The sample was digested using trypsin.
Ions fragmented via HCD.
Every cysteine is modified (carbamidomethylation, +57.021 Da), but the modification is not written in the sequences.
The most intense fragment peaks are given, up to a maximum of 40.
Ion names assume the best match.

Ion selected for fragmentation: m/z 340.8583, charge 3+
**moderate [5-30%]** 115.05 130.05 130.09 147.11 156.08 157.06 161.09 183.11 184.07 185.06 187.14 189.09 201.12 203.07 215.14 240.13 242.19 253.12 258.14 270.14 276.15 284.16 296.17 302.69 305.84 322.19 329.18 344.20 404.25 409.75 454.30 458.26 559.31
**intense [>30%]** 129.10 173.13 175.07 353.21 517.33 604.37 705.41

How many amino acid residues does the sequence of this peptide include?
The peptide is 9 residues long.

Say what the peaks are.
y1	147.11
y2	276.15
y3	404.25
y4	517.33
y5	604.37
y5++	302.69
y6	705.41
y6++	353.21
y7++	409.75
b2	203.07
y1-H2O	129.10
y1-NH3	130.09
y2-H2O	258.14
y6-H2O++	344.20
b2-H2O	185.06
a2	175.07
TS-CO internal	161.09
SI-CO internal	173.13
SI-H2O internal	183.11
IT-CO internal	187.14
TS internal	189.09
SI internal	201.12
IT internal	215.14
LK internal	242.19
SLKE internal	458.26

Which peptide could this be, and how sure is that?
DSITSLKEK - 0.99

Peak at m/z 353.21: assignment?
At m/z 353.21 the ion is y6++, which denotes the last 6 residues (TSLKEK), charge 2+.

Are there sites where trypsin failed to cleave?
After K7; 1 in total.